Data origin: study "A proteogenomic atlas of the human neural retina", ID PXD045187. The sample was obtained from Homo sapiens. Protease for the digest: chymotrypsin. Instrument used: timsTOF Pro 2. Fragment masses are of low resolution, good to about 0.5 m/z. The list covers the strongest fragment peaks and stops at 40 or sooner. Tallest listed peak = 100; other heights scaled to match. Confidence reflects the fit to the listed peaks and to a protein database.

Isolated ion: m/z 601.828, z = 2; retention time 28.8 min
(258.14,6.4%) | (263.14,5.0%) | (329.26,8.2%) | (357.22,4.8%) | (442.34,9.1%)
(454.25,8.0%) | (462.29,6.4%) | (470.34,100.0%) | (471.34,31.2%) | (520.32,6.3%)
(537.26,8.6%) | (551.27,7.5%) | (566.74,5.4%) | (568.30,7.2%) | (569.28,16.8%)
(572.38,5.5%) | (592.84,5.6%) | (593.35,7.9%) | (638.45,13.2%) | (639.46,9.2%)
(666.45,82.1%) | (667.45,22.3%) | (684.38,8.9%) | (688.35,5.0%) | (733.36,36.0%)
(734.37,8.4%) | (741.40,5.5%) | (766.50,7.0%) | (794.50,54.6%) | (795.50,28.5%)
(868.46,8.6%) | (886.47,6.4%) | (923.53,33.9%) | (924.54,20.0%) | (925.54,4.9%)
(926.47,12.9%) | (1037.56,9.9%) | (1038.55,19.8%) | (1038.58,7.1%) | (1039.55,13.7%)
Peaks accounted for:
y4 537.26
y6 +PV 733.36
b3 +SRL 357.22
b4 +L 470.34
b6 +PV 666.45
b7 +Q 794.50
b8 +E 923.53
b8++ 462.29
b9 +N 1037.56
y2-NH3 263.14
y4-NH3 520.32
a3 329.26
a4 442.34
a6 638.45
a7 766.50
p-H2O++ 592.84
b4 isotope 471.34
b6 isotope 667.45
y6 isotope 734.37
b7 isotope 795.50
b8 isotope 924.54
Top candidate: SRLLPVQENF
Conf.: confident, 99%
PTMs: none | Formula: C54H87N15O16 | Theoretical neutral mass: 1201.6455 Da | Matched intensity: 75% | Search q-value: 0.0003 | Protein match: Calretinin (CALB2, P22676) | Specificity: one end was not made by the enzyme | Order taken from the database: S1-L3, P5-V6